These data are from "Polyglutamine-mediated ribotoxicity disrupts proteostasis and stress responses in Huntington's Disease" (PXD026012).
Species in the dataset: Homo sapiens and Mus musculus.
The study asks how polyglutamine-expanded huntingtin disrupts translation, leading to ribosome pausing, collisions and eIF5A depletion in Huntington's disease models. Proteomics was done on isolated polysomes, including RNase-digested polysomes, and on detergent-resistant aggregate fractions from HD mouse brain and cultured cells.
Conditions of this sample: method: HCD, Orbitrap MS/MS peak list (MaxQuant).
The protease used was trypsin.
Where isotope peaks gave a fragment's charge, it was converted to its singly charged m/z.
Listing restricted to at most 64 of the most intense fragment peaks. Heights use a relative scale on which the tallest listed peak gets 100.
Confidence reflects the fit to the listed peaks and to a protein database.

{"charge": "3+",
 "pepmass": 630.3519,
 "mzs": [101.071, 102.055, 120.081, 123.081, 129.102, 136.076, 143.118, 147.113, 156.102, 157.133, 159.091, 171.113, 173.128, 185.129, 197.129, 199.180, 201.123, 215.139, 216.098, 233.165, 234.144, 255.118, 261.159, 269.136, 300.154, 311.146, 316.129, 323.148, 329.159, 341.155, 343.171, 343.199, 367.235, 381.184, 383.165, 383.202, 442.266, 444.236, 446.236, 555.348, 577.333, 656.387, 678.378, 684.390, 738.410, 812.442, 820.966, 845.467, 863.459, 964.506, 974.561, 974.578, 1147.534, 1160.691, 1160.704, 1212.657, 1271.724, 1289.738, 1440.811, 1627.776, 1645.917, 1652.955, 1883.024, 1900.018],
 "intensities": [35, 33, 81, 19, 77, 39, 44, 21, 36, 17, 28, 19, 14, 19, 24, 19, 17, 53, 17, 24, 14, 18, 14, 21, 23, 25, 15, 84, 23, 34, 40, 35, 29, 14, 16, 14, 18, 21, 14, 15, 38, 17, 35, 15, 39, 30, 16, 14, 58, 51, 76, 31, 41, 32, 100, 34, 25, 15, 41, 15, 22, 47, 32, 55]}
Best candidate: AAK[Lactyl]VLEQLTGQTPVFSK (0.75)
Observed mass: 1888.034 Da
Fragment matches:
Imm-Q 101.071
Imm-E 102.055
Imm-F 120.081
y1-H2O 129.102
y1 147.113
y2 234.144
b3 343.199
b4 442.266
b5 555.348
y5 577.333
y6 678.378
b6 684.390
b7 812.442
y8 863.459
y9 964.506